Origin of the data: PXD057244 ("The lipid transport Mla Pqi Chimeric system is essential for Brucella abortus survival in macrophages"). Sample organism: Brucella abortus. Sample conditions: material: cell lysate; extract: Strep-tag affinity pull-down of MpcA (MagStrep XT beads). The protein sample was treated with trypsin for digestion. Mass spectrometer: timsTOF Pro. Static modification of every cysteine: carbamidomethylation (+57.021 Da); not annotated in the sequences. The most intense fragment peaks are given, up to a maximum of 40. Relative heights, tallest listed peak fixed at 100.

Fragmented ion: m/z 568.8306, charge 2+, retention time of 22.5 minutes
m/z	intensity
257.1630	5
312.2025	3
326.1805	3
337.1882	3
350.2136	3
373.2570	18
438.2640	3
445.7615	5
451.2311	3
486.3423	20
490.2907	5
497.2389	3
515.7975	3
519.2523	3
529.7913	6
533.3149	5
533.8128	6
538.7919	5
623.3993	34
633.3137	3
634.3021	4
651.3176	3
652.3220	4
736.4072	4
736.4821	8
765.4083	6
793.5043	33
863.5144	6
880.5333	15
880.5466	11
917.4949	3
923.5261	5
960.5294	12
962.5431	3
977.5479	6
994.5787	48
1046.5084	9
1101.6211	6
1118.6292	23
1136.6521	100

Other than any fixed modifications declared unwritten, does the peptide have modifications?
Negative.

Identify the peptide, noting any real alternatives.
AANSGLHIVVR (almost certain, 99%)

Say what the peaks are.
373.2570 = y3, 486.3423 = y4, 623.3993 = y5, 312.2025 = y5++, 736.4821 = y6, 793.5043 = y7, 880.5333 = y8, 994.5787 = y9, 533.3149 = y10++, 651.3176 = b7, 962.5431 = b10, 257.1630 = y2-NH3, 863.5144 = y8-NH3, 977.5479 = y9-NH3, 497.2389 = b6-NH3, 633.3137 = b7-H2O, 634.3021 = b7-NH3, 1136.6521 = precursor, 533.8128 = y10++ iso1

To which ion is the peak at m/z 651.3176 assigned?
m/z 651.3176 = b7; the first 7 residues (AANSGLH), charge 1+.

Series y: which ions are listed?
y3, y4, y5, y6, y7, y8, y9 and y10.

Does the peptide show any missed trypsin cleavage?
None were missed.

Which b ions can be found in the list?
b7 and b10.